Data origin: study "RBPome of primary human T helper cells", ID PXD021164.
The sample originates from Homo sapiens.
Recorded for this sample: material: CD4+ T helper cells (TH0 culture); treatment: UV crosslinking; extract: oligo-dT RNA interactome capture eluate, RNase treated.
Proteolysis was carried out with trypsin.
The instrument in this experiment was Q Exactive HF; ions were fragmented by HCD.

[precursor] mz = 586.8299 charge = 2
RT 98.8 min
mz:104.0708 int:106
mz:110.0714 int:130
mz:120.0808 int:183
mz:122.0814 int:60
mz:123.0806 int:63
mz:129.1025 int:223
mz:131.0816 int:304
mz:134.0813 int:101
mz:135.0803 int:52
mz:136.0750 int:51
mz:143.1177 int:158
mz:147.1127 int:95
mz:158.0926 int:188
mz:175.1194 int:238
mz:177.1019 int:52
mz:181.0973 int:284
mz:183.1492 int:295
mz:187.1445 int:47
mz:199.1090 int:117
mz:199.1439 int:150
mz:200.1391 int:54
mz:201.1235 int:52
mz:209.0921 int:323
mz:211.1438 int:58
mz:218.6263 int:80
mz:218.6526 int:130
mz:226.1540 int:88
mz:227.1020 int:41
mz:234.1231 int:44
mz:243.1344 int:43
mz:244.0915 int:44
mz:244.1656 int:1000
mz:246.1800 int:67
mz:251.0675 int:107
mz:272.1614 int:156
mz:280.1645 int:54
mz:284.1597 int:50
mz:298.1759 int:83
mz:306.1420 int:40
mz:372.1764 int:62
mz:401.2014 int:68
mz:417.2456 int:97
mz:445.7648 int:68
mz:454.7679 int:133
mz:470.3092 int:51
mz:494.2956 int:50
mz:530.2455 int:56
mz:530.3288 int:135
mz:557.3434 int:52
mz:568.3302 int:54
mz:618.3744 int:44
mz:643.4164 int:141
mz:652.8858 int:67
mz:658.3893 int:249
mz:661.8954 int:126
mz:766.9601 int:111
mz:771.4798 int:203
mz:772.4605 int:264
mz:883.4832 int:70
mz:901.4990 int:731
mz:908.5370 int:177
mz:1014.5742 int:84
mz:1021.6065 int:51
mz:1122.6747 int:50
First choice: (cam)-TLEEILLER (75%); or other (25%)
Observed mass: 1171.645 Da
Fragment annotation:
244.1656 → a2
901.4990 → y7
131.0816 → a1
772.4605 → y6
175.1194 → y1
158.0926 → y1-NH3
272.1614 → b2
643.4164 → y5
530.3288 → y4
417.2456 → y3
1014.5742 → y8
883.4832 → y7-H2O
401.2014 → b3
372.1764 → internal LEE
530.2455 → b4
243.1344 → internal LE